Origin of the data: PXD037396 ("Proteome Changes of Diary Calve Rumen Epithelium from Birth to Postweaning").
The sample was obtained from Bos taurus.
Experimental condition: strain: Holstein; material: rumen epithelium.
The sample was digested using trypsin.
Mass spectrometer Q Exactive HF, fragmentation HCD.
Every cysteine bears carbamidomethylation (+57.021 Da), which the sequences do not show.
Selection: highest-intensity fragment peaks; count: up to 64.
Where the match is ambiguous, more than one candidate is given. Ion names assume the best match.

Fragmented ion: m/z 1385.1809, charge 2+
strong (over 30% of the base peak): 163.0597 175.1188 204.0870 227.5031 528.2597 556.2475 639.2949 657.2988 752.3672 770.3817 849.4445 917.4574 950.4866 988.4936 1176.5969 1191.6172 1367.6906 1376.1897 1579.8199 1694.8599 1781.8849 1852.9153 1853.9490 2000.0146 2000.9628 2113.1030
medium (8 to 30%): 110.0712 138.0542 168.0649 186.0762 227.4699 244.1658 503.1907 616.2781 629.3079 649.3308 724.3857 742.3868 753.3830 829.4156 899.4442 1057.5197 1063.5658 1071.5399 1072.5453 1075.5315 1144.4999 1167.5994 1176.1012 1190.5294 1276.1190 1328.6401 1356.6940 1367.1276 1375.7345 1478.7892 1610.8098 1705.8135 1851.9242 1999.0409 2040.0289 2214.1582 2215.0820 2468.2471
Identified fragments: {"175.1188": "y1+", "649.3308": "y6+", "849.4445": "y8+", "950.4866": "y9+", "1063.5658": "y10+", "1191.6172": "y11+", "1478.7892": "y14+", "1579.8199": "y15+", "1694.8599": "y16+", "1781.8849": "y17+", "1852.9153": "y18+", "2000.0146": "y19+", "2113.1030": "y20+", "2214.1582": "y21+", "1176.1012": "y22++", "1276.1190": "y24++", "556.2475": "b5+", "657.2988": "b6+", "770.3817": "b7+", "917.4574": "b8+", "988.4936": "b9+", "1075.5315": "b10+", "1190.5294": "b11+", "1167.5994": "y22-NH3++", "639.2949": "b6-H2O+", "752.3672": "b7-H2O+", "899.4442": "b8-H2O+", "1057.5197": "b10-H2O+", "528.2597": "a5+", "629.3079": "a6+", "742.3868": "a7+", "1376.1897": "precursor-H2O++", "110.0712": "immonium H", "1176.5969": "y22++ iso1"}
Hits: {"FAAEHTIFASN[Deamidated]TSSLQITSLANSTTR": "very strong"}
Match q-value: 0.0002; Measured neutral mass: 2768.347 Da; Stretches of unproven order: F1-A2, A3-E4, S13-L15, S19-L20, A21-T25